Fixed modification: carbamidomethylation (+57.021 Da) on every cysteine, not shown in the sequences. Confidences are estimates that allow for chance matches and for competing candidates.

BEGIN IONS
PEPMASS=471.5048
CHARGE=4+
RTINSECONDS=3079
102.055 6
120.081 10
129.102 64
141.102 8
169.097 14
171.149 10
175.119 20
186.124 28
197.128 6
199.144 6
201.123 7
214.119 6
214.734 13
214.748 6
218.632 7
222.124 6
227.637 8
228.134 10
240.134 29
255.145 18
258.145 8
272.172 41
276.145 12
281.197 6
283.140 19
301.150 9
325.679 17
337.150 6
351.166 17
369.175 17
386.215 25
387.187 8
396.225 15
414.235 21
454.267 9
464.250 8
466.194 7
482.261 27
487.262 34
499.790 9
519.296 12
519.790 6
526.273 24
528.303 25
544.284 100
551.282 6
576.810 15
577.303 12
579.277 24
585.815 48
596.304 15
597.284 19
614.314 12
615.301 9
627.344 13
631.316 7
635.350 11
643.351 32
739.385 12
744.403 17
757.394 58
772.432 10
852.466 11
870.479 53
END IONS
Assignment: EKELNVGDKLNVGTNPR, 0.99
PTMs: none | Elemental formula: C79H135N25O28 | Calculated mass: 1881.9908 Da | Share of listed intensity explained: 64% | Bond coverage: 13 of 16 | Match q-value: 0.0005 | From protein: Laminin G domain-containing protein (M1T225) | Protein positions: 120-136 | Residues the ladder does not order: E1-K2, L4-N5, G7-D8
Peak annotations:
544.284 y5+
757.394 y7+
870.479 y8+
585.815 y11++
272.172 y2+
487.262 y4+
643.351 y6+
240.134 b2-H2O+
186.124 int(NV-CO)
482.261 b4-H2O+
386.215 y3+
526.273 y5-H2O+
414.235 int(GDKL)
175.119 y1+
597.284 b5-NH3+
255.145 y2-NH3+
369.175 b3-H2O+
576.810 y11-H2O++
596.304 b5-H2O+
614.314 b5+
739.385 y7-H2O+
577.303 y11-NH3++
635.350 y12++
852.466 y8-H2O+
228.134 int(LN)
499.790 y9++
301.150 int(GDK)
258.145 b2+
387.187 b3+
214.119 int(NV)
102.055 a1+

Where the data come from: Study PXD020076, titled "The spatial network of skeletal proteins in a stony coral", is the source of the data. Source organism: Stylophora pistillata. Recorded for this sample: material: skeleton (cleaned skeletal powder); treatment: BS3 cross-linking; extract: EDTA-soluble skeletal organic matrix. The digestion used trypsin. Measured on Q Exactive HF.